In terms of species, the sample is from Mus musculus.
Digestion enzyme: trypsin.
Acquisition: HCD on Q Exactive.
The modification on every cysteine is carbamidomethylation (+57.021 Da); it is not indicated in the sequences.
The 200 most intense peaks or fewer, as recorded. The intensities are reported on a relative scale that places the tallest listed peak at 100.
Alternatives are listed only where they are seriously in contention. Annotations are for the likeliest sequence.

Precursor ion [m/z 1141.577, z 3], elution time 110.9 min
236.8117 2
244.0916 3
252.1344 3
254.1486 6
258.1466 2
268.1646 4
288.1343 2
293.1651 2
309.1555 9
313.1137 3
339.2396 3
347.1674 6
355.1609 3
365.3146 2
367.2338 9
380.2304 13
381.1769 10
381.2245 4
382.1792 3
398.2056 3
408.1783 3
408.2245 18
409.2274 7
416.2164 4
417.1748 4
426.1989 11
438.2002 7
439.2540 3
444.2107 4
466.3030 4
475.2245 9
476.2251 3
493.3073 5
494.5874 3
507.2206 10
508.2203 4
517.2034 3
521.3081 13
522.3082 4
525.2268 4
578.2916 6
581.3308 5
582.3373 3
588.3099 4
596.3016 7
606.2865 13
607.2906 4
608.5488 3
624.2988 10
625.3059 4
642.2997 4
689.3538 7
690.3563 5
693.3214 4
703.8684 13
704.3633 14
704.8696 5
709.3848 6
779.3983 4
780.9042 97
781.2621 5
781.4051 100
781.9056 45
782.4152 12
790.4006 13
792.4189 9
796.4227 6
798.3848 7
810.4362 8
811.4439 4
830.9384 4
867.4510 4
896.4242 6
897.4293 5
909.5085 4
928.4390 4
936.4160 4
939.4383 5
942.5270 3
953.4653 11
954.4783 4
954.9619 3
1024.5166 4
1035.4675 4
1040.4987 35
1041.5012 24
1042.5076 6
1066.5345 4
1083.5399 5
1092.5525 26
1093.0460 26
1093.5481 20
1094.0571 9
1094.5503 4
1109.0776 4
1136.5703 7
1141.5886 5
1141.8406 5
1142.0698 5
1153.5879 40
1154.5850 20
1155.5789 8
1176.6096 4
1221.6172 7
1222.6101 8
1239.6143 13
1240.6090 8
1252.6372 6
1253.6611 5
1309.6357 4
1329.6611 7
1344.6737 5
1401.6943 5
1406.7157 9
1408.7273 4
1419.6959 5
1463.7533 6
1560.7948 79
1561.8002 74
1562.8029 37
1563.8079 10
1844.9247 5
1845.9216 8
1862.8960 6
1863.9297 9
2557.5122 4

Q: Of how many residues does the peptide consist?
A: 35 residues in total.

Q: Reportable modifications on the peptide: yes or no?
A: None to report.

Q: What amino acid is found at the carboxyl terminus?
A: Arginine [R].

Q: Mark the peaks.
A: 347.1674 is y(3) +DGR; 475.2245 is y(4) +Q; 588.3099 is y(5) +I; 689.3538 is y(6) +T; 790.4006 is y(7) +T; 953.4653 is y(8) +Y; 1040.4987 is y(9) +S; 1153.5879 is y(10) +I; 1252.6372 is y(11) +V; 1406.7157 is y(13) +PG; 703.8684 is y(13) 2+; 1463.7533 is y(14) +G; 1560.7948 is y(15) +P; 780.9042 is y(15) 2+; 1092.5525 is y(22) 2+; 444.2107 is b(5); 810.4362 is b(9); 909.5085 is b(10) +V; 1024.5166 is b(11) +D; 1239.6143 is b(13) +QS; 1862.8960 is b(20); 1136.5703 is y(10)-NH3; 1083.5399 is y(22)-H2O 2+; 355.1609 is b(4)-H2O; 426.1989 is b(5)-H2O; 792.4189 is b(9)-H2O; 1221.6172 is b(13)-H2O; 1222.6101 is b(13)-NH3; 1844.9247 is b(20)-H2O; 1845.9216 is b(20)-NH3; 416.2164 is a(5); 244.0916 is int(DQ); 252.1344 is int(PPG); 254.1486 is int(VPG); 268.1646 is int(PIG); 309.1555 is int(PGPG); 367.2338 is int(PIGV); 381.1769 is int(PPGE); 408.2245 is int(PGPGV); 438.2002 is int(PPGEG); 466.3030 is int(PIGVV); 521.3081 is int(PGPGVI); 525.2268 is int(PPGEGS); 581.3308 is int(PIGVVD); 382.1792 is int(PPGE) M+1; 409.2274 is int(PGPGV) M+1; 476.2251 is y(4) M+1; 522.3082 is int(PGPGVI) M+1; 582.3373 is int(PIGVVD) M+1; 690.3563 is y(6) M+1; 781.4051 is y(15) 2+ M+1; 781.9056 is y(15) 2+ M+2; 811.4439 is b(9) M+1; 1041.5012 is y(9) M+1; 1042.5076 is y(9) M+2; 1093.0460 is y(22) 2+ M+1; 1093.5481 is y(22) 2+ M+2; 1094.0571 is y(22) 2+ M+3; 1154.5850 is y(10) M+1; 1155.5789 is y(10) M+2; 1240.6090 is b(13) M+1; 1561.8002 is y(15) M+1; 1562.8029 is y(15) M+2; 1563.8079 is y(15) M+3

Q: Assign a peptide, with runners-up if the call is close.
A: SLDGAPIGVVDQSPPGEGSVPGPGVISYTTIQDGR (confidence 99%)

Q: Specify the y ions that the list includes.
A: y3, y4, y5, y6, y7, y8, y9, y10, y11, y13, y14, y15 and y22.

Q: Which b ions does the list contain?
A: b5, b9, b10, b11, b13 and b20.

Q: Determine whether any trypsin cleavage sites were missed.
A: No site was missed.